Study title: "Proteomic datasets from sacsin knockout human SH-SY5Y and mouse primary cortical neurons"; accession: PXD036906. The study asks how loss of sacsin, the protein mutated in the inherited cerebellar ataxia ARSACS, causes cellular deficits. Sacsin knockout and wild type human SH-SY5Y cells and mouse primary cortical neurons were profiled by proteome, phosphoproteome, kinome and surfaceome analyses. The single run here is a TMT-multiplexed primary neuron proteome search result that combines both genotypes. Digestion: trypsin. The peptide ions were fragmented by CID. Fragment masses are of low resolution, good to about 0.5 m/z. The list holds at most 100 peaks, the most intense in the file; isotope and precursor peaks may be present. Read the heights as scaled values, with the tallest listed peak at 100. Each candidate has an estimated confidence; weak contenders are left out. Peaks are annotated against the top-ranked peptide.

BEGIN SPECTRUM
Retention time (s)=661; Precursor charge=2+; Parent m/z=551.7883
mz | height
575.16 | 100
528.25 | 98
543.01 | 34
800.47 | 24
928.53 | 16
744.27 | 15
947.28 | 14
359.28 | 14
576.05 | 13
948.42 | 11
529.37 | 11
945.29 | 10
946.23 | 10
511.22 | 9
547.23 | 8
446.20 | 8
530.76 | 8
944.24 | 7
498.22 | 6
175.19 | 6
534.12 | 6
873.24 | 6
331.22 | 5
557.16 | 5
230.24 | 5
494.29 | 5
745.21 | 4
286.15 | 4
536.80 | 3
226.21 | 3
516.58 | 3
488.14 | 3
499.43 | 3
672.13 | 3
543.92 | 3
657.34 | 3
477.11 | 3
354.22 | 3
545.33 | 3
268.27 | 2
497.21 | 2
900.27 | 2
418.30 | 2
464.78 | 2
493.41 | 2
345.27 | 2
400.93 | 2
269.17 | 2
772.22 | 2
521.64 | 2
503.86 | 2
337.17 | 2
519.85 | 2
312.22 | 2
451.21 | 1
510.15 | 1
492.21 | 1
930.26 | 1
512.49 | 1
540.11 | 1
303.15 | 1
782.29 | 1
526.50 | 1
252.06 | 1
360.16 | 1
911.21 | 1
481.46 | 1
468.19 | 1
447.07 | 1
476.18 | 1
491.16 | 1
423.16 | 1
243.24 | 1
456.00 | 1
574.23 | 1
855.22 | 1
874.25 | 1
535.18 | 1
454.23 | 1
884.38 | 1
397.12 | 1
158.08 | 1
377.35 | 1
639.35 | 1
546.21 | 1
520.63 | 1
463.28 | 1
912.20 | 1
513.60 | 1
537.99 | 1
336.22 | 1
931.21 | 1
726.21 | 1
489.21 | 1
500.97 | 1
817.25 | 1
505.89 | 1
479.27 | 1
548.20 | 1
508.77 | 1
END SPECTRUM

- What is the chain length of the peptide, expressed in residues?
  The peptide has 7 residues.

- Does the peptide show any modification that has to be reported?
  Yep: a TMT 6/10/11-plex tag on the N-terminus.

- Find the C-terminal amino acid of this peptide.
  That is arginine (R).

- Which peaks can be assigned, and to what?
  y1 +R 175.19, y4 +PQQ 528.25, y5 +E 657.34, y6 +S 744.27, b1 +(+229.16)-E 359.28, b2 +S 446.20, b3 +E 575.16, b5 +PQ 800.47, b6 +Q 928.53, y2-17 286.15, y4-17 511.22, b3-18 557.16, a1 331.22, a3 547.23, prec-18(2+) 543.01, b1 iso1 360.16, b2 iso1 447.07, y4 iso1 529.37, b3 iso1 576.05, y6 iso1 745.21

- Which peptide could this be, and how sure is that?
  1. (+229.16)-ESEPQQR [almost certain, 99%]